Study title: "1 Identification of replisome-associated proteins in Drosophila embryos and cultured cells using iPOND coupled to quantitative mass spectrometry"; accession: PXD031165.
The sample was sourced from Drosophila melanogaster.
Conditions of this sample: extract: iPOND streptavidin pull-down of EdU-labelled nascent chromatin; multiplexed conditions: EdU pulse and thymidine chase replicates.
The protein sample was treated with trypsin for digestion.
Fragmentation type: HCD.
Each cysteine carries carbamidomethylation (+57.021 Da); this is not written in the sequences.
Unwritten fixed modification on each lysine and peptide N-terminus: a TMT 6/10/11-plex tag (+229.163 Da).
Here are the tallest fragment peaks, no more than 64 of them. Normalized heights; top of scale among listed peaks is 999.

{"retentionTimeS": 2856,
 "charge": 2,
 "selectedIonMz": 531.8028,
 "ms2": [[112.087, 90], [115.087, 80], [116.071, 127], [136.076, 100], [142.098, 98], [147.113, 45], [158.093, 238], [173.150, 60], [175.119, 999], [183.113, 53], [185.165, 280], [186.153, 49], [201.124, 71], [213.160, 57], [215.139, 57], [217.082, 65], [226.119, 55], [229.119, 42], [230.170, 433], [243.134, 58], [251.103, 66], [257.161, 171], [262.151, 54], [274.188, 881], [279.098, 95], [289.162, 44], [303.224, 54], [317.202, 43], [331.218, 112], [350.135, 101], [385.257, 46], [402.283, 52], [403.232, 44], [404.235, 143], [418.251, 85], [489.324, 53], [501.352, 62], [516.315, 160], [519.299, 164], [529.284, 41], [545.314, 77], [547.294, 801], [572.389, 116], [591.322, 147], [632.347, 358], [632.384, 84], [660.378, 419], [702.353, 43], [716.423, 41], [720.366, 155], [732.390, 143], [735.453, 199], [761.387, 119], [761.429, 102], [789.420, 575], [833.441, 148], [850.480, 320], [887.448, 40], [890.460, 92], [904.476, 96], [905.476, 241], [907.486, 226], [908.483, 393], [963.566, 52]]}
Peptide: STELLDR
Probability correct: 90%
Other possibilities: none in contention
PTMs: only the fixed ones | Monoisotopic mass: 1061.5920 Da | Precursor mass error: -0.9 ppm | Explained intensity: 34% | Cleavages seen: 5 of 6 | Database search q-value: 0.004 | Observed mass: 1061.591 Da
Labelled peaks: 175.119: y1 +R, 403.232: y3 +LD, 516.315: y4 +L, 317.202: b1 +S, 418.251: b2 +T, 547.294: b3 +E, 660.378: b4 +L, 158.093: y1-NH3, 529.284: b3-H2O, 519.299: a3, 632.384: a4, 112.087: immonium R-NH3, 230.170: cleaved tag